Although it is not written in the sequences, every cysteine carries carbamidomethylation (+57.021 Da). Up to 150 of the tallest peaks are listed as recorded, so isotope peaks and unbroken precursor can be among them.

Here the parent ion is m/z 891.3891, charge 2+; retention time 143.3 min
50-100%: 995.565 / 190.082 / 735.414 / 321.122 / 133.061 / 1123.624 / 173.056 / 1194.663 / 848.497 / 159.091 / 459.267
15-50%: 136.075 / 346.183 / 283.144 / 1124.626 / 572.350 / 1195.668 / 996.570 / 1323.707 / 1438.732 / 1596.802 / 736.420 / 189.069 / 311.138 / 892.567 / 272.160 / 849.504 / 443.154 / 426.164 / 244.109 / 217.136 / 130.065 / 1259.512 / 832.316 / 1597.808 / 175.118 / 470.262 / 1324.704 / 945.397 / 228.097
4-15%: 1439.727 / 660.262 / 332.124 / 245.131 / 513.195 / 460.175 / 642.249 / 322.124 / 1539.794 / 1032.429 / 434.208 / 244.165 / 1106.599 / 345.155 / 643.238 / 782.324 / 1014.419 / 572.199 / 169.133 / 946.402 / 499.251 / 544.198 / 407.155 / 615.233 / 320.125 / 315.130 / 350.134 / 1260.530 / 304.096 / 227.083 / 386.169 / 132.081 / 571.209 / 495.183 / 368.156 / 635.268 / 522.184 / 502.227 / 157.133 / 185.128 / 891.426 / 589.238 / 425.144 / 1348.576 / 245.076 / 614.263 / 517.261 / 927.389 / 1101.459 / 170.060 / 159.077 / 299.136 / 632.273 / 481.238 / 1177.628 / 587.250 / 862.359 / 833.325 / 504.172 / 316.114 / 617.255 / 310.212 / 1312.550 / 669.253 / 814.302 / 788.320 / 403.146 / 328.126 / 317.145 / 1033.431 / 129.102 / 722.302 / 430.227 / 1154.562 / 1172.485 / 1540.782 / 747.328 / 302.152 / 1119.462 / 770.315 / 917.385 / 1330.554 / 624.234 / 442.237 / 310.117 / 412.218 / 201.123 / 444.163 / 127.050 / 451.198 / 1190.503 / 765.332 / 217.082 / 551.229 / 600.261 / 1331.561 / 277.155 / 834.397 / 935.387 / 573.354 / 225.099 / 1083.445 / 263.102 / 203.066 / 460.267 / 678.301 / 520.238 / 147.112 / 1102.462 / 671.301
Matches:
* YFDSFGDLSSASAIMGN - secure
Modified residues: none
Formula: C78H112N18O28S
Error: +1.3 ppm
Share of listed intensity explained: 32%
Backbone bonds with an ion: 13 of 16
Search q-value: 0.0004
Termini: one end was not made by the enzyme
Residues the ladder does not order: Y1-F2, G6-D7, S12-A13
Ion assignments:
190.082 → y(2)
321.122 → y(3)
133.061 → y(1)
173.056 → y(2)-NH3
136.075 → imm Y
283.144 → a(2)
311.138 → b(2)
272.160 → internal SAI
426.164 → b(3)
1259.512 → b(12)-H2O
832.316 → b(7)
945.397 → b(8)
660.262 → b(5)
332.124 → internal FDS-H2O
513.195 → b(4)
642.249 → b(5)-H2O
322.124 → y(3)+i
1032.429 → b(9)
434.208 → y(4)
1014.419 → b(9)-H2O
946.402 → b(8)+i
407.155 → internal DSFG
320.125 → internal FGD
350.134 → internal FDS
304.096 → y(3)-NH3
495.183 → b(4)-H2O
1348.576 → b(13)
927.389 → b(8)-H2O
1101.459 → b(10)-H2O
632.273 → a(5)
833.325 → b(7)+i
814.302 → b(7)-H2O
317.145 → internal SASA
1033.431 → b(9)+i
1172.485 → b(11)-H2O
302.152 → internal IMG
1119.462 → b(10)
1330.554 → b(13)-H2O
1190.503 → b(11)
1331.561 → b(13)-H2O+i
1102.462 → b(10)-H2O+i

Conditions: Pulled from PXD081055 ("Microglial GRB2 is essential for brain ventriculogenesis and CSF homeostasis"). organism=Mus musculus. Sample details: material: whole brain; genotype: wild type (Grb2 fl/fl control). Digestion: trypsin. MS2 spectra: HCD, acquired on Q Exactive Plus.